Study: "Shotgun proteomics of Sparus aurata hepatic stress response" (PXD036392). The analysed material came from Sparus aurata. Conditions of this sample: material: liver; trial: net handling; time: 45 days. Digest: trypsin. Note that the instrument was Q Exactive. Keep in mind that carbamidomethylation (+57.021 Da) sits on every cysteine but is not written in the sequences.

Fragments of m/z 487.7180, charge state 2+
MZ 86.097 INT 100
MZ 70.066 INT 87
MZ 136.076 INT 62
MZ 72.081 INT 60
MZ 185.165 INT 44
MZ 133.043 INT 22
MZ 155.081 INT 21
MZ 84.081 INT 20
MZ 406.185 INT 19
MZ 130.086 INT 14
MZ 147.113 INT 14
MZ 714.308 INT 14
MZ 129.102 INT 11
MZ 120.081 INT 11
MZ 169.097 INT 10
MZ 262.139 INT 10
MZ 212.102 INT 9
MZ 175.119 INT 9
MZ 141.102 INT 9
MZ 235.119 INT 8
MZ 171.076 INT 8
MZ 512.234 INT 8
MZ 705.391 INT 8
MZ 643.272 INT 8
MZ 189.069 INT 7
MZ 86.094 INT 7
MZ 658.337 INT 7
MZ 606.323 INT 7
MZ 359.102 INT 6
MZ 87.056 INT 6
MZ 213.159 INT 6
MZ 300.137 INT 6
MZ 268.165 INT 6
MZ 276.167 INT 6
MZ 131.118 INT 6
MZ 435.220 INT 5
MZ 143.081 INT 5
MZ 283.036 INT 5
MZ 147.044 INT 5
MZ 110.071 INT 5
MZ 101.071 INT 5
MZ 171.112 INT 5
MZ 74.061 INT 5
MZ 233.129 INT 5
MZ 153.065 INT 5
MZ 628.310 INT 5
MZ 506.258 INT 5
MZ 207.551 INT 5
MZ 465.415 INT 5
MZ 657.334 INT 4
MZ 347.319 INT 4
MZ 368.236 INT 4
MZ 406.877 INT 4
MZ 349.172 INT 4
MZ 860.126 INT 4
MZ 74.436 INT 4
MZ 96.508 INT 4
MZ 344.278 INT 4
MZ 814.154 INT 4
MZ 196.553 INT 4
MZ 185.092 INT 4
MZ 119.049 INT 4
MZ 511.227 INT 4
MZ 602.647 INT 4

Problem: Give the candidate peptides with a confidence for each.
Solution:
  YPAMYSDK 0.99

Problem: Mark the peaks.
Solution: 70.07 is immonium P | 84.08 is immonium K-NH3 | 129.10 is y1-H2O | 130.09 is y1-NH3 | 136.08 is immonium Y | 147.11 is y1 | 233.13 is a2 | 262.14 is y2 | 300.14 is internal-PAM | 349.17 is y3 | 406.19 is y7(2+) | 512.23 is y4 | 643.27 is y5 | 714.31 is y6